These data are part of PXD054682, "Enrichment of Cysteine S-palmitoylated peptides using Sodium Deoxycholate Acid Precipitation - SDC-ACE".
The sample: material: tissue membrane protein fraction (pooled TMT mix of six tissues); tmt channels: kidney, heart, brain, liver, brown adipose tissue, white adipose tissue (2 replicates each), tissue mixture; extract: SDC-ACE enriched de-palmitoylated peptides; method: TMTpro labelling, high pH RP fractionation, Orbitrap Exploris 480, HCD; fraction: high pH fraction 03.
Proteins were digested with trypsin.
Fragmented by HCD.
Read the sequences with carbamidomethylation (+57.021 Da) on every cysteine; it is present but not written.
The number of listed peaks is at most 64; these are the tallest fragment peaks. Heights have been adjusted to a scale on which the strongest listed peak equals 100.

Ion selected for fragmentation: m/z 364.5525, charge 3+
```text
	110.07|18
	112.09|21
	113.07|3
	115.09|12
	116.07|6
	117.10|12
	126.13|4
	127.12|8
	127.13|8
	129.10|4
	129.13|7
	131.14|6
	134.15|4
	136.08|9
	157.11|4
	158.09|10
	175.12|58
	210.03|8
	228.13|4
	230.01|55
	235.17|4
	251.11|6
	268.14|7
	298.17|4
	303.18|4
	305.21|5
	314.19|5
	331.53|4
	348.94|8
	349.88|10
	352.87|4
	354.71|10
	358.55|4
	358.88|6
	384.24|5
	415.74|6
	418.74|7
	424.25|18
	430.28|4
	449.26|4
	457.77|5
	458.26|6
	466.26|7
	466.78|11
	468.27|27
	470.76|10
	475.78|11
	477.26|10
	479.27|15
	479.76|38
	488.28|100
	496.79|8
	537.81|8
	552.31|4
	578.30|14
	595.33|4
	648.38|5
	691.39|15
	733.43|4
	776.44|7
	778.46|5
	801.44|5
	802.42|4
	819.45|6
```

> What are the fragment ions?
- y_1 +R, 175.12
- y_4 +TYR, 595.33
- y_4 2+, 298.17
- y_5 2+ +L, 354.71
- y_7 2+ +QR, 496.79
- y_7 3+, 331.53
- b_2 +VQ, 228.13
- b_3 +R, 384.24
- y_1-H2O, 157.11
- y_1-NH3, 158.09
- y_2-NH3, 314.19
- y_3-NH3, 477.26
- y_4-NH3, 578.30
- y_5-NH3, 691.39
- y_6-NH3 2+, 424.25
- y_7-NH3 2+, 488.28
- parent-H2O 3+, 358.55
- parent-NH3 3+, 358.88
- immonium R-NH3, 112.09
- immonium Y, 136.08

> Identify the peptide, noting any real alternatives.
VQRLTYRR
Confidence in the match: 99%
Other possibilities: -